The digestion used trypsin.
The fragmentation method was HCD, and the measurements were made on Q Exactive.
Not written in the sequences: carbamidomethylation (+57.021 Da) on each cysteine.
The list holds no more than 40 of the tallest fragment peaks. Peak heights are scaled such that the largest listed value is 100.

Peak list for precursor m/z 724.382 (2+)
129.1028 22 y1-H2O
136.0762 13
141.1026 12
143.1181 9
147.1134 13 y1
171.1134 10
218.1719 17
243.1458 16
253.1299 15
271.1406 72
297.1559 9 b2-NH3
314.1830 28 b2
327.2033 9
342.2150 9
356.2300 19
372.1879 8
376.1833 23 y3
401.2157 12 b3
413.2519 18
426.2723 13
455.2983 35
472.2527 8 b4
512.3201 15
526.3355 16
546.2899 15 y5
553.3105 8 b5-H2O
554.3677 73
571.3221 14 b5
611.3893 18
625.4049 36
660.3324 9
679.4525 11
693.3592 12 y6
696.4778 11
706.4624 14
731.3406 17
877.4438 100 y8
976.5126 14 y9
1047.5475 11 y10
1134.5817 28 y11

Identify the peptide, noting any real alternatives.
AK(gg)SAVPSFGINDK (prob. 99%)

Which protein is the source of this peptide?
BBSome complex member BBS7 (BBS7, Q8IWZ6), residues 372 to 384.

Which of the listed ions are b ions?
b2, b3, b4 and b5.

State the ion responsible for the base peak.
The peak at m/z 877.4438 is y8: the last 8 residues (PSFGINDK), charge 1+.